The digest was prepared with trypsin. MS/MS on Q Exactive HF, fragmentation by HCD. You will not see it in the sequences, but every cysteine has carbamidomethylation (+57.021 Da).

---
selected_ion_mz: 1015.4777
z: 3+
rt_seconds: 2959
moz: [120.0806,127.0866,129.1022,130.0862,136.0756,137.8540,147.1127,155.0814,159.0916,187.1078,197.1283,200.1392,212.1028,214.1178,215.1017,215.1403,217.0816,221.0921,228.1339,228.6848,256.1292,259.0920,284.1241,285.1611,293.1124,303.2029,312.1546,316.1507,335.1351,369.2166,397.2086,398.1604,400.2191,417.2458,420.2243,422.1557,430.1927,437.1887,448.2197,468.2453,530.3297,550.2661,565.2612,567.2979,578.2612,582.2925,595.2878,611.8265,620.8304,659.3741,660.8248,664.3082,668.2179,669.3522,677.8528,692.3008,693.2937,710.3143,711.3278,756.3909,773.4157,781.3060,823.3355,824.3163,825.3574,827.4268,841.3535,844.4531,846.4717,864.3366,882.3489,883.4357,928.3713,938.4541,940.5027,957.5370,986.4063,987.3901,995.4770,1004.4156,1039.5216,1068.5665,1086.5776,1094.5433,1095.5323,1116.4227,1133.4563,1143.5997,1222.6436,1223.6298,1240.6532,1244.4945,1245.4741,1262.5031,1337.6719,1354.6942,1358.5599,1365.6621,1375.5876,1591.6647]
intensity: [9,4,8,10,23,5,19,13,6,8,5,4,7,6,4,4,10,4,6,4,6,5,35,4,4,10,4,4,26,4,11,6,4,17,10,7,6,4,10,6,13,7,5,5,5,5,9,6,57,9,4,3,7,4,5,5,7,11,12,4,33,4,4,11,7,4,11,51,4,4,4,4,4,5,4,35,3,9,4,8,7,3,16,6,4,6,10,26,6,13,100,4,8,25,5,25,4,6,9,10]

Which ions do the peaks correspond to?
| m/z | ion |
|---|---|
| 147.1127 | y1 +K |
| 303.2029 | y3 +GV |
| 417.2458 | y4 +N |
| 530.3297 | y5 +I |
| 659.3741 | y6 +E |
| 773.4157 | y7 +N |
| 844.4531 | y8 +A |
| 957.5370 | y9 +L |
| 1086.5776 | y10 +E |
| 1143.5997 | y11 +G |
| 1240.6532 | y12 +P |
| 620.8304 | y12^2 |
| 1354.6942 | y13 +N |
| 677.8528 | y13^2 |
| 221.0921 | b2 +YG |
| 335.1351 | b3 +N |
| 448.2197 | b4 +L |
| 595.2878 | b5 +F |
| 710.3143 | b6 +D |
| 841.3535 | b7 +M |
| 1004.4156 | b8 +Y |
| 1133.4563 | b9 +E |
| 1262.5031 | b10 +E |
| 1375.5876 | b11 +I |
| 1591.6647 | b13 +TD |
| 129.1022 | y1-H2O |
| 130.0862 | y1-NH3 |
| 400.2191 | y4-NH3 |
| 756.3909 | y7-NH3 |
| 827.4268 | y8-NH3 |
| 940.5027 | y9-NH3 |
| 1068.5665 | y10-H2O |
| 1222.6436 | y12-H2O |
| 1223.6298 | y12-NH3 |
| 611.8265 | y12-H2O^2 |
| 1337.6719 | y13-NH3 |
| 578.2612 | b5-NH3 |
| 692.3008 | b6-H2O |
| 693.2937 | b6-NH3 |
| 986.4063 | b8-H2O |
| 987.3901 | b8-NH3 |
| 1244.4945 | b10-H2O |
| 1245.4741 | b10-NH3 |
| 1358.5599 | b11-NH3 |
| 420.2243 | a4 |
| 127.0866 | int(PG-CO) |
| 155.0814 | int(PG) |
| 187.1078 | int(DV-CO) |
| 197.1283 | int(IT-H2O) |
| 200.1392 | int(NL-CO) |
| 212.1028 | int(NP) |
| 214.1178 | int(VN) |
| 215.1017 | int(DV) |
| 215.1403 | int(IT) |
| 217.0816 | int(TD) |
| 228.1339 | int(NL) |
| 259.0920 | int(EE) |
| 284.1241 | int(PGE) |
| 293.1124 | int(YE) |
| 316.1507 | int(TDV) |
| 397.2086 | int(PGEL) |
| 422.1557 | int(YEE) |
| 430.1927 | int(TDVN) |
| 468.2453 | int(PGELA) |
| 582.2925 | int(PGELAN) |
| 120.0806 | imm(F) |
| 136.0756 | imm(Y) |

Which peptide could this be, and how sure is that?
- YGNLFDMYEEITDVNPGELANEINGVK | 99%